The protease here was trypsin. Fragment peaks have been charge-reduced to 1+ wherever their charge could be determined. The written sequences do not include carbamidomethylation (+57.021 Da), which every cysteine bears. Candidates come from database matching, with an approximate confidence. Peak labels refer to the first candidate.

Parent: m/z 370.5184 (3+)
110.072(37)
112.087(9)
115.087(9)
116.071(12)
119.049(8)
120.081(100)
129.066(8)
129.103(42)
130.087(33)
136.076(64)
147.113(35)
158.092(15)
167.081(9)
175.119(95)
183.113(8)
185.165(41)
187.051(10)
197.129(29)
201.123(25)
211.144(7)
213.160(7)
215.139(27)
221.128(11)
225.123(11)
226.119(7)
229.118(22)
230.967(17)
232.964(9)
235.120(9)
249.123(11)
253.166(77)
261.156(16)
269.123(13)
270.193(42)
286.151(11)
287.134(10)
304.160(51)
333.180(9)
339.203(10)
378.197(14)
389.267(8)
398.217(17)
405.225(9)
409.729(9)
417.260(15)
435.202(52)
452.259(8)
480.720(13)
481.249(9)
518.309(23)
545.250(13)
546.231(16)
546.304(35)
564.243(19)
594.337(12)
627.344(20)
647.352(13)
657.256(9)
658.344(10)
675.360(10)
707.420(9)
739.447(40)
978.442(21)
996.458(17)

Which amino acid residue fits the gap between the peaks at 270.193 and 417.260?
Delta = 147.067; match: phenylalanine (F) (residue mass 147.068).

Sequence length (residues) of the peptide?
It has 8 residues.

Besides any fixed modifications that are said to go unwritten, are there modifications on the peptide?
No, none.

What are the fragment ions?
175.119 y1
304.160 y2
435.202 y3
564.243 y4
996.458 y7
270.193 b2
417.260 b3
546.304 b4
158.092 y1-NH3
286.151 y2-H2O
287.134 y2-NH3
546.231 y4-H2O
978.442 y7-H2O
253.166 b2-NH3
389.267 a3
518.309 a4
112.087 imm. R-NH3
120.081 imm. F

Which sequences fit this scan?
1) LRFEEMER, high, 99%

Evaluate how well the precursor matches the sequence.
The calculated m/z is 370.5185, so the error is -0.1 ppm.

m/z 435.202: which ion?
m/z 435.202, ion y3, the last 3 residues (MER), charge 1+.